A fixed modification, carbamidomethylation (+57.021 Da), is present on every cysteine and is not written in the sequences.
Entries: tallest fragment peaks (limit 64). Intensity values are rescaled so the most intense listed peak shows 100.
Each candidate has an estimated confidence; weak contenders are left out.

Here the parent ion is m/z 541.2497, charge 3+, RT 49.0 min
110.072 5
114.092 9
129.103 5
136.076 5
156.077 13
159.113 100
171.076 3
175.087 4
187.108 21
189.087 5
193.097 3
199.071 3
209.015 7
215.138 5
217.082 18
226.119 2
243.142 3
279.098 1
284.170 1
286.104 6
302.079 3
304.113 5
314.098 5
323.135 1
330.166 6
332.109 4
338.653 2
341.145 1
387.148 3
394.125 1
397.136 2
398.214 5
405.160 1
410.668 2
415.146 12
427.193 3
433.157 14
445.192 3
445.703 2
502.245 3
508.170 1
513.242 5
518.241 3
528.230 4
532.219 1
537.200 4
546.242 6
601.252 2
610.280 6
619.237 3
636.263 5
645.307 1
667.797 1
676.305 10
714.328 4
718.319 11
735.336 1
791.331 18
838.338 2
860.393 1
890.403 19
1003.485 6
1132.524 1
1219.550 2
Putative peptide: SVTDSEIVDYDNKH, 99%
Theoretical neutral mass: 1620.7267 Da
Intensity explained: 76%
Backbone bonds with an ion: 12 of 13
Neutral mass: 1620.727 Da
Residues whose order the peaks leave open: S1-V2
Explained peaks:
110.072	imm(H)
136.076	imm(Y)
156.077	y(1)
159.113	a(2)
187.108	b(2)
189.087	internal TD-CO
199.071	internal TD-H2O
217.082	internal TD
279.098	internal DY
284.170	y(2)
286.104	internal TDS-H2O
304.113	internal TDS
314.098	internal DSE-H2O
330.166	internal SEI
332.109	internal DSE
338.653	y(5)²⁺
394.125	internal DYD
398.214	y(3)
433.157	internal TDSE
445.192	internal DSEI
445.703	y(7)²⁺
502.245	y(8)²⁺
508.170	internal DYDN
513.242	y(4)
601.252	b(6)-H2O
610.280	y(10)²⁺
667.797	y(11)²⁺
676.305	y(5)
714.328	b(7)-H2O
718.319	y(12)²⁺
791.331	y(6)
890.403	y(7)
1003.485	y(8)
1132.524	y(9)
1219.550	y(10)

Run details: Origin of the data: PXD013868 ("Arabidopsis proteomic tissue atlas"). The sample was taken from Arabidopsis thaliana. Recorded for this sample: strain: Columbia-0; genotype: wild type. The digest was prepared with trypsin. MS/MS on Q Exactive HF, fragmentation by HCD.